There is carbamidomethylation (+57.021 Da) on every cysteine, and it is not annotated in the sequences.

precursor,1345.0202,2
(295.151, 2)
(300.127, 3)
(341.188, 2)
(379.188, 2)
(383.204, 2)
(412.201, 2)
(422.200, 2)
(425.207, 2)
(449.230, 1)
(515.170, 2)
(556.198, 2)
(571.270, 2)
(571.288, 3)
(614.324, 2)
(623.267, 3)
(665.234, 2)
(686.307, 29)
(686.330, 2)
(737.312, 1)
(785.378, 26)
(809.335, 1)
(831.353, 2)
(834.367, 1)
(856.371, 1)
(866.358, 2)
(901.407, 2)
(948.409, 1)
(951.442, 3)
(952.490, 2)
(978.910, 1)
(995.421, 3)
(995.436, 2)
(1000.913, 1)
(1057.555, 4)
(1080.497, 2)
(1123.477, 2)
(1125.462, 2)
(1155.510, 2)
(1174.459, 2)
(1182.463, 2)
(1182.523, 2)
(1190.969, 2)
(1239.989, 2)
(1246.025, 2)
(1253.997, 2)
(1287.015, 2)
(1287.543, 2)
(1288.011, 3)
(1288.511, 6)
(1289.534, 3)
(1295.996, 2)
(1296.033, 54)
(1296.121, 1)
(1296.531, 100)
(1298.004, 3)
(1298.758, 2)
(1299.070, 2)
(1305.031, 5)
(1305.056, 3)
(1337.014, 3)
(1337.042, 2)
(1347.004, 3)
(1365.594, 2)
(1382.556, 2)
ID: IDRGEDVPS(+79.97)EEEEEEENGFEDR
Confidence: 90%
Not ruled out: none found
Mods: phosphorylation on S9
Chemical formula: C105H158N29O52P
Calculated mass: 2688.0348 Da
Error: -3.3 ppm
Backbone bonds with an ion: 8 of 21
From protein: RNA-binding protein NOB1 (NOB1, Q9ULX3)
Residues the ladder does not order: I1-E5, P8-E11, G18-R22
Explained peaks: b4-NH3 425.207; b5 571.288; y5 623.267; b6 686.307; y6 737.312; b7 785.378; y7 866.358; b9-H3PO4 951.442; y8 995.421; b10-H3PO4 1080.497; precursor-H3PO4 2+ 1296.033; precursor-H3PO4 2+ isotope 1296.531; y11 1382.556

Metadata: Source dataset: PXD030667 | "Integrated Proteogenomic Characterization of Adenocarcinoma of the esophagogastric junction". The sample analysed here came from Homo sapiens. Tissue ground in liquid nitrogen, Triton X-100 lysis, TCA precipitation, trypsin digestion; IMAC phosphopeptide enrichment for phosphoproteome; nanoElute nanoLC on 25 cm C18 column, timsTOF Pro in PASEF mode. Digestion protease: trypsin.